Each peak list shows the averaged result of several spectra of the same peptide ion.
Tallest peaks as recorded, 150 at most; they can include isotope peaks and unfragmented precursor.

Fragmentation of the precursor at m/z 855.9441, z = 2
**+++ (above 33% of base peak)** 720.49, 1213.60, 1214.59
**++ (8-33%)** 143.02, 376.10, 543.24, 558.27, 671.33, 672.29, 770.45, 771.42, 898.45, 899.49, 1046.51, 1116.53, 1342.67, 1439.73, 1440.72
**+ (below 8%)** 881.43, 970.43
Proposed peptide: AAEPEPAFQVLTNPAR (prob. 99%)
PTMs: none
Molecular formula: C76H119N21O24
Matched intensity: 91%
Cleavages seen: 9 of 15
Annotation:
ion	m/z
y11+	1213.60
y11+ 13C	1214.59
y13++	720.49
y6+	671.33
y8+	898.45
y7+	770.45
b2+	143.02
y13+	1439.73
y5+	558.27
y13+ 13C	1440.72
y8+ 13C	899.49
y6+ 13C	672.29
y10+	1116.53
y7+ 13C	771.42
y12+	1342.67
y8-NH3+	881.43

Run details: The origin of the sample is Zea mays. Fragmentation was done with HCD. Expect fragment mass errors of up to 0.5 m/z.